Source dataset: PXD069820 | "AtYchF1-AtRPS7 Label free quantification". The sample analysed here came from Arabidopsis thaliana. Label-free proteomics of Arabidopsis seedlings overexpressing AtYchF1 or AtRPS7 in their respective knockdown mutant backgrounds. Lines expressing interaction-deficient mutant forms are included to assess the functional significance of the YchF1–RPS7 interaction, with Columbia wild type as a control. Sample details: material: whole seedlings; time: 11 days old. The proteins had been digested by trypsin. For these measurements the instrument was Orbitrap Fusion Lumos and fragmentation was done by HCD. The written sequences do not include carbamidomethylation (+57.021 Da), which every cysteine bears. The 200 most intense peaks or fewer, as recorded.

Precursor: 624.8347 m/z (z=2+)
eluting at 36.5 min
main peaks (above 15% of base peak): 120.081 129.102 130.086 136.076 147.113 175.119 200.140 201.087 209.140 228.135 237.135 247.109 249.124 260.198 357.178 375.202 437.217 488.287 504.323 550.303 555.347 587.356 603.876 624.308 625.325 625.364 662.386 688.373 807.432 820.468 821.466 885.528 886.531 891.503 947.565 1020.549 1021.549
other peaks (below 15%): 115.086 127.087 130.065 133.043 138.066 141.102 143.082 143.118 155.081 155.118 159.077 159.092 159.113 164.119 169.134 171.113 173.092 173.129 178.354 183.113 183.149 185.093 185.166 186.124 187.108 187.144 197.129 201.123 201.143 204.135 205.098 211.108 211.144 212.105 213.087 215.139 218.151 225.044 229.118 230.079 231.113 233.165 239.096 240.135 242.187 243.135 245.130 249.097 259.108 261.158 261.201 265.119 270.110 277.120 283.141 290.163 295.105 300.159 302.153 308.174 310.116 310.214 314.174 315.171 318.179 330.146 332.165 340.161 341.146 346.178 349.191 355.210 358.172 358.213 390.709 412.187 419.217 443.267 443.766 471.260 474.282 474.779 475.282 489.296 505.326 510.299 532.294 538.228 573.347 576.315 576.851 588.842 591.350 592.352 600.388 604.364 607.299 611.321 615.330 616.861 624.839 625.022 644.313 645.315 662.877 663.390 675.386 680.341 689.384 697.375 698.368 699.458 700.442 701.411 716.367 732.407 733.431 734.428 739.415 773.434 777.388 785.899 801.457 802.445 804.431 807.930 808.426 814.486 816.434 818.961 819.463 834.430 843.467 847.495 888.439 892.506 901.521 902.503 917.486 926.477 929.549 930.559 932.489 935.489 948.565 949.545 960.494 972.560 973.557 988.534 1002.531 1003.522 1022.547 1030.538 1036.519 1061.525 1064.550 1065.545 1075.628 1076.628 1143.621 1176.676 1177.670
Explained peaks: y1-H2O 129.102; immonium F 120.081; y1 147.113; a2 249.124; y5 488.287; y4 375.202; y6 587.356; y1-NH3 130.086; y10 972.560; b2 277.120; y9 901.521; b6-H2O 644.313; y7 700.442; y2 204.135; y2-NH3 187.108; y5-NH3 471.260; y3 318.179; y8 814.486; y10 13C 973.557; b3-H2O 330.146; prec++ 624.839; y2-H2O 186.124; b6-H2O 13C 645.315; y4-NH3 358.172; b2-H2O 259.108
Plausible peptides:
1. EFASNLVLGNGK (0.98)
Modified residues: none
Calculated monoisotopic mass: 1247.6510 Da
Explained intensity: 16%
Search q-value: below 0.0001
Residues the ladder does not order: E1-F2
Looks chimeric with: NIEASAASPFLK/2 at m/z 624.34, with b2 228.135; y2 260.198; b3 357.178; y4 504.323; y5 591.350; y7 733.431; y8 820.468; y9 891.503; y10 1020.549